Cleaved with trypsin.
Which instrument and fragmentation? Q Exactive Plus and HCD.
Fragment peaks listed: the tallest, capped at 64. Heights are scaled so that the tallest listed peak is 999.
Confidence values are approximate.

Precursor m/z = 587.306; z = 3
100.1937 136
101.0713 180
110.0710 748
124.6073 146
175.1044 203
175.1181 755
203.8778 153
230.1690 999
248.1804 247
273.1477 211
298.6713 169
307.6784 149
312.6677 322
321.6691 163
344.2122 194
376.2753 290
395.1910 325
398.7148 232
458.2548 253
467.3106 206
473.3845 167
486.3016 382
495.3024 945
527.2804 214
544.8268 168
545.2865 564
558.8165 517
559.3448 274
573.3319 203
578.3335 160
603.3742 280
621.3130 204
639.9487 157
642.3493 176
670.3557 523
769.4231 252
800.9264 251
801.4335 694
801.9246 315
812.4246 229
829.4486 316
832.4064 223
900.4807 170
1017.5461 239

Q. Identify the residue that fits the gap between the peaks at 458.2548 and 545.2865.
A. The gap equals 87.0317 and corresponds to serine (S), which has a residue mass of 87.0320.

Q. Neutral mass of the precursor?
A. Neutral mass = 3 × (m/z − 1.00728) = 1758.896 Da.

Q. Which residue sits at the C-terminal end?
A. It is arginine (R).

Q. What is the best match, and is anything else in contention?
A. [TMT6plex]-NNSPM[Oxidation]AANQTPTLR
Probability: 0.99

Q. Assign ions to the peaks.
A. 230.1690 (whole tag), 175.1181 (y1), 545.2865 (b3), 486.3016 (y4), 829.4486 (y7), 458.2548 (b2), 812.4246 (y7-NH3), 527.2804 (b3-H2O), 344.2122 (b1), 101.0713 (imm(Q)), 900.4807 (y8)

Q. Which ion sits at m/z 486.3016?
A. The ion at m/z 486.3016 is y4, corresponding to the last 4 residues (PTLR), charge 1+.

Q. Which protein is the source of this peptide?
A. Transformation/transcription domain associated protein (TRRAP, A0A8V0ZNI1), residues 2348 to 2361.